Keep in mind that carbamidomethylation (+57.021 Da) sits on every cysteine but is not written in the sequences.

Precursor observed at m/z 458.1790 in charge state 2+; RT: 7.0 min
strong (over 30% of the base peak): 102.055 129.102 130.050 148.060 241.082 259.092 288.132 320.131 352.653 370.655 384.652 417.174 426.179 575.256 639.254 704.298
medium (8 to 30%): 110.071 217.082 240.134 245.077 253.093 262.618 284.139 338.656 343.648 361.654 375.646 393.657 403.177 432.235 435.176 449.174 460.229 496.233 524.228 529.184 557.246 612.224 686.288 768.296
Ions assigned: 102.055 imm. E; 110.071 imm. H; 130.050 y1-H2O; 148.060 y1; 217.082 int. DE-CO; 240.134 b2; 245.077 int. DE; 253.093 int. HD; 259.092 y2-H2O; 262.618 b4^2+; 320.131 b5^2+; 375.646 b6-H2O^2+; 384.652 b6^2+; 393.657 y6-H2O^2+; 426.179 precursor-CH4SO^2+; 449.174 precursor-H2O^2+; 460.229 b4-CH4SO; 496.233 a4; 524.228 b4; 529.184 y4; 575.256 b5-CH4SO; 612.224 y5-CH4SO; 639.254 b5; 704.298 b6-CH4SO; 768.296 b6
Sequence: [-17.0265]-QKM[+15.9949]HDEE (0.99)
PTMs: cyclisation to pyroglutamate on the N-terminus and oxidation on M3; Monoisotopic mass: 914.3440 Da; Mass error: -0.6 ppm; Species: Homo sapiens; Measured neutral mass: 914.343 Da; Order not shown by the fragments: Q1-K2

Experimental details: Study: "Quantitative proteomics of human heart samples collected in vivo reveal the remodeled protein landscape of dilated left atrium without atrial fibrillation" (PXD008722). Sample from Homo sapiens. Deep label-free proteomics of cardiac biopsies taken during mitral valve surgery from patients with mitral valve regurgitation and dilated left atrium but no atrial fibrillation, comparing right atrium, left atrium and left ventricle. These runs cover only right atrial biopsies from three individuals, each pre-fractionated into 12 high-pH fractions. Experimental condition: material: right atrium biopsy; clinical group: mitral valve regurgitation; fraction: 2. Protein digestion was performed with trypsin. Data were collected with HCD fragmentation on Q Exactive.